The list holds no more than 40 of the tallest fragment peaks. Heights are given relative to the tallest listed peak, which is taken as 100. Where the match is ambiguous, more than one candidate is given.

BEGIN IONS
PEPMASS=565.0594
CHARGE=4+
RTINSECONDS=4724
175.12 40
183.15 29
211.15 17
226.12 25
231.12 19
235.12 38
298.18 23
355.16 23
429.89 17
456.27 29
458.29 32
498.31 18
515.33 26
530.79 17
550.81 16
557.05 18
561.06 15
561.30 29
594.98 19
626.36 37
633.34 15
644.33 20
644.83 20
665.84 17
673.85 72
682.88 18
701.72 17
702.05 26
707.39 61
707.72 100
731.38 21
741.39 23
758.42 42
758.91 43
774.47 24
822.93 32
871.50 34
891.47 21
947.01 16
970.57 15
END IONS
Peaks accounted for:
- y1+ +R, 175.12
- y4+ +NLL, 515.33
- y6+ +NE, 758.42
- y7+ +L, 871.50
- y8+ +V, 970.57
- y9++ +E(+21.98), 561.30
- y11++ +PQ, 673.85
- y13++ +GL, 758.91
- y14++ +Q, 822.93
- y15++ +H, 891.47
- y18+++ +PIK, 707.39
- y18++++, 530.79
- b2+ +HP, 235.12
- b8++, 456.27
- b11++ +PQE(+21.98), 644.33
- b11+++, 429.89
- y4-NH3+, 498.31
- y5-H2O+, 626.36
- y6-NH3+, 741.39
- y16-NH3++, 947.01
- b4-H2O+, 458.29
- b5-H2O++, 298.18
- internal-PI-CO, 183.15
- internal-PI, 211.15
- internal-PQ, 226.12
- b11++ 13C, 644.83
- y18+++ 13C, 707.72
Suggested sequence: HPIKHQGLPQEVLNENLLR with a sodium ion in place of a proton (+21.982 Da) (unlocalised) (highly likely)
Protein's organism: Bos taurus
Precursor neutral mass: 2256.208 Da

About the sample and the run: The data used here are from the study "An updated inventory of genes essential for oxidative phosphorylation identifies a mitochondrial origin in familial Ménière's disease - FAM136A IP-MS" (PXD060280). The sample was obtained from Homo sapiens. The study builds an inventory of genes needed for oxidative phosphorylation and focuses on FAM136A, a gene linked to familial Ménière's disease, which supports inter-membrane space protein homeostasis. This dataset is an immunoprecipitation-mass spectrometry experiment in K562 cells that compares FAM136A pull-downs with GFP control pull-downs to find FAM136A interactors. The peptides come from proteins digested with trypsin. The instrument was Orbitrap Exploris 480, and the fragmentation method was HCD.